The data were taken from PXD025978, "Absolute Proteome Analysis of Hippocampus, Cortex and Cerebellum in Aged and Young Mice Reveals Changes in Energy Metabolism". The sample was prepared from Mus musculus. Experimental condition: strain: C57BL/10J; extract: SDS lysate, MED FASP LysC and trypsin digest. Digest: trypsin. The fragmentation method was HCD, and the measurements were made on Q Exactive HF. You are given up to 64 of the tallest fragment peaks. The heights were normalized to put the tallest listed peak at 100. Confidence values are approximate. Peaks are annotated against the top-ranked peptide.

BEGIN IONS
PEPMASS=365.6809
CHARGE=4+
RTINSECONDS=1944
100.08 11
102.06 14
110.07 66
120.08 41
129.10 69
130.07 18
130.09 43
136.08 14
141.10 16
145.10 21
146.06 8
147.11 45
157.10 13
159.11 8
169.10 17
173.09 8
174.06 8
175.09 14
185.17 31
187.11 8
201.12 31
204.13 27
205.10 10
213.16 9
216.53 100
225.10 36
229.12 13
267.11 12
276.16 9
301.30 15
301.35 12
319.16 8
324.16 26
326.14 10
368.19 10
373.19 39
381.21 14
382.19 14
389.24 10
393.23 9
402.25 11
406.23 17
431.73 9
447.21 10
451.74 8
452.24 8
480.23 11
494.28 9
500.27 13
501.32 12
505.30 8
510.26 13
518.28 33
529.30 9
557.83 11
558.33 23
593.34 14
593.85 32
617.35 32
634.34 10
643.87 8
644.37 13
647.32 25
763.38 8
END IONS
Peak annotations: y1 147.11, y3 381.21, y4 510.26, y5 647.32, y5^2 324.16, y8^2 451.74, b3 326.14, y1-H2O 129.10, y1-NH3 130.09, AAIH internal 393.23, Imm-E 102.06, Imm-H 110.07, Imm-F 120.08, y8^2+i 452.24
Proposed sequence: TSHTMAAIHESFK
Posterior probability: 99%
Runners-up: none found
Molecular formula: C63H98N18O20S | Calculated mass: 1458.6925 Da | Precursor error: +1.3 ppm | Matched intensity: 32% | Bonds covered: 6 of 12 | Protein match: Islet cell autoantigen 1 (Ica1, P97411) | Protein positions: 244-256 | Protein's organism: Mus musculus | Measured neutral mass: 1458.694 Da | Residues the ladder does not order: T1-H3, T4-M5, A6-I8, S11-F12